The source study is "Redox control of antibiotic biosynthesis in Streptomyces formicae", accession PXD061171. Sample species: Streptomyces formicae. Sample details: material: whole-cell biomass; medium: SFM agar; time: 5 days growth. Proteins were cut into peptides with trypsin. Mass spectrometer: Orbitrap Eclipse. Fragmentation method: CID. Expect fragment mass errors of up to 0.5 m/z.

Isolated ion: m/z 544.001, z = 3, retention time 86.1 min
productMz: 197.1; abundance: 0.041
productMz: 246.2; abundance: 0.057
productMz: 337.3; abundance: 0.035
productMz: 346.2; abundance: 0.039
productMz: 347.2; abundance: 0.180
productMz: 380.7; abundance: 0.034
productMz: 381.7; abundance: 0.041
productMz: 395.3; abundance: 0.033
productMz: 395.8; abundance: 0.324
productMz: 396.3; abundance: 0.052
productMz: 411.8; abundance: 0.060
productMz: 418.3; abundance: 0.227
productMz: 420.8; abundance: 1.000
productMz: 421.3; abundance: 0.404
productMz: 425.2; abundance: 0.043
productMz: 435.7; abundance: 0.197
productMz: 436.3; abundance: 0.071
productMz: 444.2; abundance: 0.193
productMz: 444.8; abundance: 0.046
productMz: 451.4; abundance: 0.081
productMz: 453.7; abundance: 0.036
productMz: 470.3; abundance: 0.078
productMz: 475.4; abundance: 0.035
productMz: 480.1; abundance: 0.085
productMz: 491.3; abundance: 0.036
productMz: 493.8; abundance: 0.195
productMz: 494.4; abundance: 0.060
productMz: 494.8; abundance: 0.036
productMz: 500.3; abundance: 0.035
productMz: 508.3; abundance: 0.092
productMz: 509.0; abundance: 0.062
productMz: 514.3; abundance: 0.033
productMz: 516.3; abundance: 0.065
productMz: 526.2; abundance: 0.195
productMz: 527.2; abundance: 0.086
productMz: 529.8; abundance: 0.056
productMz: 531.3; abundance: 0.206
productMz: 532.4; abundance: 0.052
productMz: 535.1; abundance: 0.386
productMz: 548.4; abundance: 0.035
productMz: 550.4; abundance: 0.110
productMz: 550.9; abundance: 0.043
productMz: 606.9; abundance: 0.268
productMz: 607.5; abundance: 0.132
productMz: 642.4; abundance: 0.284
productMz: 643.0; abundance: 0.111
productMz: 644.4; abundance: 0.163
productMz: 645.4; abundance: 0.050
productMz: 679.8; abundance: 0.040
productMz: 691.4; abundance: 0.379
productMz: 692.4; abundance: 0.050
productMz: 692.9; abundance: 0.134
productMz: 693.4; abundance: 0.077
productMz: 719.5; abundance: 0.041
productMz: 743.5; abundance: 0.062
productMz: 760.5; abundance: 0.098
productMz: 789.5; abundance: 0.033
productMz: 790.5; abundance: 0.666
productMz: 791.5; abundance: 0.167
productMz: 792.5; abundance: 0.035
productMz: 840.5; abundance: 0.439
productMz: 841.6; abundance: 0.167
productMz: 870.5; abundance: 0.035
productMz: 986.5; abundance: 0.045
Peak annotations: 246.2 y2, 347.2 y3, 395.8 b5++, 418.3 y4, 420.8 y8++, 435.7 b6-H2O++ or b6-NH3++, 444.2 b6++, 470.3 y9++, 475.4 b2, 493.8 b7++, 514.3 y5-NH3, 531.3 y5, 532.4 y5 iso1, 548.4 a3, 550.4 b8++, 606.9 b9++, 642.4 b10++, 644.4 y6, 645.4 y6 iso1, 691.4 b4, 692.4 b4 iso1, 692.9 b11++, 743.5 y7, 790.5 b5, 791.5 b5 iso1, 840.5 y8, 841.6 y8 iso1, 986.5 b7
Candidate peptides: {"[+304.2071]-GITDVPVIIATAR": "99%"}
Modified residues: a TMTpro tag on the N-terminus; Elemental formula: C67[13C]7H129N17[15N]2O21; Explained intensity: 67%; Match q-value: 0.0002; Neutral mass: 1628.981 Da; Residues whose order the peaks leave open: G1-I2, T3-D4, A12-R13